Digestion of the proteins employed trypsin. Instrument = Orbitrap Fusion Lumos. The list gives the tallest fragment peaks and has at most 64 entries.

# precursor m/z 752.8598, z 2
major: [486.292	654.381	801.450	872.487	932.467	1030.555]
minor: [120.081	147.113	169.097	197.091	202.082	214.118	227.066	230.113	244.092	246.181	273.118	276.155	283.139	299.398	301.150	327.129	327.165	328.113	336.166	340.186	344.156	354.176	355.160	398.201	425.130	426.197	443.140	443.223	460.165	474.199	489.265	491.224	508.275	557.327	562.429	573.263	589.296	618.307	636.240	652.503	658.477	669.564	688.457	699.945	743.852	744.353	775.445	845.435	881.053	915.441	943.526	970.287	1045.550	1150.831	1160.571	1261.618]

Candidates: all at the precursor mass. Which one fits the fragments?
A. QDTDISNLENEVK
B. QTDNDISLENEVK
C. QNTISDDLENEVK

A: QDTDISNLENEVK.

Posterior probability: 99%
Marked peaks: 147.113 = y(1), 227.066 = b(2)-NH3, 244.092 = b(2), 246.181 = y(2), 327.129 = b(3)-H2O, 328.113 = b(3)-NH3, 443.140 = b(4)-NH3, 460.165 = b(4), 489.265 = y(4), 618.307 = y(5), 743.852 = parent-H2O^2, 845.435 = y(7), 915.441 = y(8)-NH3, 932.467 = y(8), 1045.550 = y(9), 1160.571 = y(10), 1261.618 = y(11)